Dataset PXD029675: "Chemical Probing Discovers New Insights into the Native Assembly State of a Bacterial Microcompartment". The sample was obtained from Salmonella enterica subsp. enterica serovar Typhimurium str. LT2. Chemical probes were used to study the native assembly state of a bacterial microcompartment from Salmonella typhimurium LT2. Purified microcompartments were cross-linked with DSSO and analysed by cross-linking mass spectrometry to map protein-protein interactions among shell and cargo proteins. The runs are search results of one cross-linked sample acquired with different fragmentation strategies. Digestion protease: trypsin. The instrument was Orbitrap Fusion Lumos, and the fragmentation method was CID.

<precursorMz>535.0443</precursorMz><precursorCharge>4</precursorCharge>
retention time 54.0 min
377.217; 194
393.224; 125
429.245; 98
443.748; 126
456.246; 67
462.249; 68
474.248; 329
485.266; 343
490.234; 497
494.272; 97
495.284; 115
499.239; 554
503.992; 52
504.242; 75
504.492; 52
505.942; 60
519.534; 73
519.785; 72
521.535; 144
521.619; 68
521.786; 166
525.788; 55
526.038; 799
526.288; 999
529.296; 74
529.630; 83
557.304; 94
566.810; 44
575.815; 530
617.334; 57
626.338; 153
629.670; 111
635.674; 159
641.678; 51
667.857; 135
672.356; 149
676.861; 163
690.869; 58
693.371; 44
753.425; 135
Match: TILSEQLTTPAQTPVQPQGK
Reliability: good, 90%
Mods: none | Monoisotopic mass: 2136.1426 Da | Precursor error: +2.5 ppm | Explained intensity: 38% | Backbone bonds with an ion: 7 of 19 | Observed mass: 2136.148 Da | Stretches of unproven order: T1-Q6, P10-T13, P14-V15, P17-K20
Fragment ions: 526.288 (b5-H2O+) | 575.815 (y11++) | 377.217 (y7++) | 676.861 (y13++) | 626.338 (y12++) | 672.356 (b6+) | 753.425 (y7+) | 667.857 (y13-H2O++) | 429.245 (y4+) | 557.304 (y5+) | 617.334 (y12-H2O++) | 566.810 (y11-H2O++)